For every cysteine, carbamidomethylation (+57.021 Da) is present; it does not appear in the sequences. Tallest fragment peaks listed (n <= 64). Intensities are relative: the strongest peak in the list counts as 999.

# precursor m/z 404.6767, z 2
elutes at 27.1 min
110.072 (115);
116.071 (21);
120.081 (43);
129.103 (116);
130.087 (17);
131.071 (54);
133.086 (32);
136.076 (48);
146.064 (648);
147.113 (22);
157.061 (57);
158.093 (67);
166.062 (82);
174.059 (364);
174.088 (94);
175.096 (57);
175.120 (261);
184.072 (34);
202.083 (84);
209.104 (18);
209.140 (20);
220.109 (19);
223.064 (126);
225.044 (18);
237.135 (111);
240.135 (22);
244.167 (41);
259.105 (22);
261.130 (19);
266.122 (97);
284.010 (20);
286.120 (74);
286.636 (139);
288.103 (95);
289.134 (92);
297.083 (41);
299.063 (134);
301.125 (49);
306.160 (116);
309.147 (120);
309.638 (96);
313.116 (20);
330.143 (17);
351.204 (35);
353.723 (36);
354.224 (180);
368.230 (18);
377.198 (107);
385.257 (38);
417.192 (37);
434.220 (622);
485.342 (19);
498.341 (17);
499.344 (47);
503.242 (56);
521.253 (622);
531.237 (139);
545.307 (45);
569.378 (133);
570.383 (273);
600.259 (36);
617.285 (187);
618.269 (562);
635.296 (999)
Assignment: [Acetyl]-MNSGAMR 99%
Modified residues: acetylation on the N-terminus; Chemical formula: C30H53N11O11S2; Precursor error: +2.6 ppm; Cleavages seen: 6 of 6; Residues the ladder does not order: none
Assignments:
a1: 146.064
y1-NH3: 158.093
b1: 174.059
internal-NS-CO: 174.088
y1: 175.120
internal-NS-H2O: 184.072
internal-NS: 202.083
internal-NSG: 259.105
y5^2: 261.130
b2: 288.103
y2-NH3: 289.134
y2: 306.160
y6-H2O^2: 309.147
y6-NH3^2: 309.638
internal-NSGA: 330.143
y3: 377.198
y4-NH3: 417.192
y4: 434.220
y5-H2O: 503.242
y5: 521.253
y6-H2O: 617.285
y6-NH3: 618.269
y6: 635.296

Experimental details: Species: Homo sapiens. The enzyme used for digestion was trypsin. Precursors were fragmented using HCD.